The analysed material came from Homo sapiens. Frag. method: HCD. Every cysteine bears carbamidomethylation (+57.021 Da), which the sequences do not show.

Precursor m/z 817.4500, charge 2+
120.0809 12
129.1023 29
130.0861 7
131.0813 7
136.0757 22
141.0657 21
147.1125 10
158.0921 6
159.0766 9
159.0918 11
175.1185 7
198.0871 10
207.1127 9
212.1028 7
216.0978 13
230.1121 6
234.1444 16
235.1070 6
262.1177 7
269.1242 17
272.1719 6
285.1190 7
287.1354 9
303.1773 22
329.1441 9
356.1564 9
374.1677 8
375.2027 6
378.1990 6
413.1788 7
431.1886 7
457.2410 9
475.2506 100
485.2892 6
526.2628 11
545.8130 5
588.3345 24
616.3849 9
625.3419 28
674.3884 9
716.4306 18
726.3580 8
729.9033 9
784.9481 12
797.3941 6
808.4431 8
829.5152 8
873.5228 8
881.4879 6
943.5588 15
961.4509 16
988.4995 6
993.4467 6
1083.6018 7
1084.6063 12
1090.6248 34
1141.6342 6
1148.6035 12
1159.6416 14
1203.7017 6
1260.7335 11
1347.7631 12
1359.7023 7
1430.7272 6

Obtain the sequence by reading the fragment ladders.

The precursor m/z of 817.4500 at charge 2+ translates to a neutral mass of 1632.885 Da.

The y series is read from the C-terminus and starts from water plus a proton (19.018):
y1 147.1125: +128.0947 = K
y2 234.1444: +87.0319 = S
y4 378.1990: +144.0546 = a gap (could be G + S, in either order)
y5 475.2506: +97.0516 = P
y6 588.3345: +113.0839 = L/I
y7 716.4306: +128.0961 = K
y8 829.5152: +113.0846 = L/I
y9 943.5588: +114.0436 = N
y10 1090.6248: +147.0660 = F
y11 1203.7017: +113.0769 = L/I
y12 1260.7335: +57.0318 = G
y13 1347.7631: +87.0296 = S
From the last y ion to the whole peptide (MH+): 286.13 = an unassigned stretch

b series, N-terminal end first, starting from the mass of a proton (1.007):
b2 159.0766: +158.0693 = a gap (could be A + S, or G + T, in either order)
b3 287.1354: +128.0588 = Q
b4 374.1677: +87.0323 = S
b5 431.1886: +57.0209 = G
b? 1159.6416: +728.4530 = an unassigned stretch

The steps fix <gap 158.0693>QSGLFNLKLP<gap 144.0546>SK, where a mass stands for residues that they leave open. Leu and Ile weigh the same, so both are written L.

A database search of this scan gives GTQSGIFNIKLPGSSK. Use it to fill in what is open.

Gap 158.0693 -> GT (158.069)
Gap 144.0546 -> GS (144.053)
Its calculated mass is 1632.884 Da, and the precursor gives 1632.885.

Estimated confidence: 99%
Annotated peaks: 120.0809 (Imm-F), 129.1023 (y1-18), 130.0861 (y1-17), 131.0813 (a2), 141.0657 (b2-18), 147.1125 (y1), 159.0766 (b2), 198.0871 (internal QS-18), 212.1028 (internal TQ-18), 216.0978 (internal QS), 230.1121 (internal TQ), 234.1444 (y2), 262.1177 (internal FN), 269.1242 (b3-18), 287.1354 (b3), 329.1441 (internal PGSS), 356.1564 (b4-18), 374.1677 (b4), 375.2027 (internal IFN), 378.1990 (y4), 413.1788 (b5-18), 431.1886 (b5), 457.2410 (y5-18), 475.2506 (y5), 526.2628 (b6-18), 545.8130 (y10^2+), 588.3345 (y6), 674.3884 (y13^2+), 716.4306 (y7), 729.9033 (y14-17^2+), 808.4431 (precursor-18^2+), 829.5152 (y8), 943.5588 (y9), 1090.6248 (y10), 1141.6342 (b11-18), 1159.6416 (b11), 1203.7017 (y11), 1260.7335 (y12), 1347.7631 (y13)